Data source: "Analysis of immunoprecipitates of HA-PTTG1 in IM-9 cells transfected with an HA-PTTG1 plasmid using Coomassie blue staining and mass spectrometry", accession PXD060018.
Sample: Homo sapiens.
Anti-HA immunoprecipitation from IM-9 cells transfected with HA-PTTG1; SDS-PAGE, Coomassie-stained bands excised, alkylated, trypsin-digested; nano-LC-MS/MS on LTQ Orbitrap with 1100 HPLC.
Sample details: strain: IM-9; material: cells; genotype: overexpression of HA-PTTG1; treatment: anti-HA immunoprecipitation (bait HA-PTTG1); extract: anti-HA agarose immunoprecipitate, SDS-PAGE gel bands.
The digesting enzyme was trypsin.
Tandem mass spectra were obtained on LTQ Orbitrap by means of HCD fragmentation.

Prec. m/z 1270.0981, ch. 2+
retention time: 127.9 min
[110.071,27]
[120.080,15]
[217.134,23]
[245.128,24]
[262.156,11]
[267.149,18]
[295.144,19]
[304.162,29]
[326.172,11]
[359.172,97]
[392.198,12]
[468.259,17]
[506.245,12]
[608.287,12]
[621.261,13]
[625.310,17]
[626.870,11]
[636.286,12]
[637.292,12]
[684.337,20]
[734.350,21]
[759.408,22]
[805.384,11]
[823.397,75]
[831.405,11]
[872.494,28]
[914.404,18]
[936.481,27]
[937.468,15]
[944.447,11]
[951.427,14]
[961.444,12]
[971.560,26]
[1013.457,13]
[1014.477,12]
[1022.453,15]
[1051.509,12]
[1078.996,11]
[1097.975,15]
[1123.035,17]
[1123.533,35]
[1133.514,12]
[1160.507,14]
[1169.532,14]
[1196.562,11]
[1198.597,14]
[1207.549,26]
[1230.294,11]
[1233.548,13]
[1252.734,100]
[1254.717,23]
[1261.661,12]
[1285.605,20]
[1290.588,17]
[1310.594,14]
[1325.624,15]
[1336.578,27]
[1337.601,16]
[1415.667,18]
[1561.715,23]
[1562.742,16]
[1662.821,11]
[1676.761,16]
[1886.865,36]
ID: FFPFNPLDFESFDLPEEHQIA, firm, 99%
Chemical formula: C122H163N25O35
Precursor error: +2.9 ppm
Explained intensity: 46%
Bonds covered: 12 of 20
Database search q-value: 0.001
Protein's organism: Homo sapiens
Precursor neutral mass: 2538.182 Da
Residues the ladder does not order: F4-N5, P6-L7, F9-E10, P15-E17, H18-A21
Ion assignments: int. PFN at 359.172; y7 at 823.397; y16 at 1886.865; y19^2 13C at 1123.533; imm. H at 110.071; y8 at 936.481; y13 at 1561.715; int. PEEHQI at 734.350; int. PFNPLD at 684.337; y11 at 1285.605; b2 at 295.144; a2 at 267.149; y4 at 468.259; y19^2 at 1123.035; y14 at 1676.761; imm. F at 120.080; y10 at 1198.597; b19-17^2 at 1160.507; int. PEEHQ at 621.261; b3 at 392.198; b8-17 at 961.444; y9 at 1051.509; b5-17 at 636.286; int. PLD at 326.172; y20^2 at 1196.562; y7-18 at 805.384